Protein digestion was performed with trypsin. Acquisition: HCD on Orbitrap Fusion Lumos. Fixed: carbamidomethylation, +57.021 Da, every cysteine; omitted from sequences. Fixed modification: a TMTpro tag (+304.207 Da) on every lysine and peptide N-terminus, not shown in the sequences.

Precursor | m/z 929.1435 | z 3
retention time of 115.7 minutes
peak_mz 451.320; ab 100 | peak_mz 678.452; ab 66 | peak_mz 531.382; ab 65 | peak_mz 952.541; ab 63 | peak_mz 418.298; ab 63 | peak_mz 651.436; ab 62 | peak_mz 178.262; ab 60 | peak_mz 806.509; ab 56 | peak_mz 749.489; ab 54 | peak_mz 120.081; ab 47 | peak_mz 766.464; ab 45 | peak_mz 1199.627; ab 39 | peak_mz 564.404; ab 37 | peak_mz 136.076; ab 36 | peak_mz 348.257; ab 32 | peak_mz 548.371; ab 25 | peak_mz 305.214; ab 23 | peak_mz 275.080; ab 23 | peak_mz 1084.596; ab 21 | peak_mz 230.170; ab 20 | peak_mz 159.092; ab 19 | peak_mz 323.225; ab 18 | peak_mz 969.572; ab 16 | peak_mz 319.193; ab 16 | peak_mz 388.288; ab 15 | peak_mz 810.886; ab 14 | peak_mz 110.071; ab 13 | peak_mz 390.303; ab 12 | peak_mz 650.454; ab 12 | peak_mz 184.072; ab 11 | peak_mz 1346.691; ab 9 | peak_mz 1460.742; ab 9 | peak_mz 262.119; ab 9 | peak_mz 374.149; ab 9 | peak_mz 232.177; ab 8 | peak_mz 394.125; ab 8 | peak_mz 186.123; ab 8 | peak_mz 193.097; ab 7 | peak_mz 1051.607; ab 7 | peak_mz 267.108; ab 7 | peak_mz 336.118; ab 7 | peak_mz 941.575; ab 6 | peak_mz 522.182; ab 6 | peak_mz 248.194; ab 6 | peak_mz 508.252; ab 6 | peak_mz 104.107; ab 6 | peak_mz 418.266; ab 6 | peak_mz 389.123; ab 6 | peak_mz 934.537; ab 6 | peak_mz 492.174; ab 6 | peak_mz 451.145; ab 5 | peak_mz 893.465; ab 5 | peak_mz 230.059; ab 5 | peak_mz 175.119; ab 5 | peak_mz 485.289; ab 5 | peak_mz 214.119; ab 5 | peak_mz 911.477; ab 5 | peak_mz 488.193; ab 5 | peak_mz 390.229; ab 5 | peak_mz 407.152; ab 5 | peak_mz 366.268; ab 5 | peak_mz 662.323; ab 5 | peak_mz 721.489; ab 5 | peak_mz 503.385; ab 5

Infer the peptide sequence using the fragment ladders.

The 3+ precursor at m/z 929.1435 corresponds to a neutral mass of 2784.409 Da.

Here is the y series, read from the C-terminus and starting from water plus a proton (19.018):
y1 451.320: +432.302 = K(+304.21)
y2 564.404: +113.084 = L/I
y3 651.436: +87.032 = S
y4 766.464: +115.028 = D
y5 952.541: +186.077 = W
y6 1051.607: +99.066 = V
From the end of the y ladder to the whole peptide (MH+): 1733.81 = a gap of unknown composition

b-ion ladder, read starting at the N-terminus, from a single proton (1.007):
b1 418.298: +417.291 = L/I with the terminal +304.21
b2 531.382: +113.084 = L/I
b3 678.452: +147.070 = F
b4 749.489: +71.037 = A
b5 806.509: +57.020 = G
b6 969.572: +163.063 = Y
b7 1084.596: +115.024 = D
b8 1199.627: +115.031 = D
b9 1346.691: +147.064 = F
b10 1460.742: +114.051 = N

Between the cleavages of b 1460.742 and y 1051.607, by the precursor mass: 274.07 = a gap, perhaps C(+57.02) + N

Partial sequence: LLFAGYDDFN[gap 274.07]VWDSLK. L stands for leucine or isoleucine, which have the same mass.

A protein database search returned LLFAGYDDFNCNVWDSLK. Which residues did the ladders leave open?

C(+57.02)N weighs 274.074, for the gap of 274.07.
Total: 2784.408 Da calculated, 2784.409 Da from the precursor.

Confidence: 0.99
Interpreted peaks: 120.08 = Imm-F; 136.08 = Imm-Y; 159.09 = Imm-W; 186.12 = NV-CO internal; 214.12 = NV internal; 262.12 = FN internal; 275.08 = NC internal; 305.21 = whole tag; 336.12 = GYD internal; 374.15 = CNV internal; 389.12 = NCN internal; 390.30 = a1; 394.13 = YDD internal; 418.30 = b1; 451.15 = GYDD internal; 451.32 = y1; 488.19 = NCNV internal; 492.17 = DDFN internal; 503.39 = a2; 531.38 = b2; 564.40 = y2; 650.45 = a3; 651.44 = y3; 678.45 = b3; 721.49 = a4; 749.49 = b4; 766.46 = y4; 806.51 = b5; 934.54 = y5-H2O; 941.58 = a6; 952.54 = y5; 969.57 = b6; 1051.61 = y6; 1084.60 = b7; 1199.63 = b8; 1346.69 = b9; 1460.74 = b10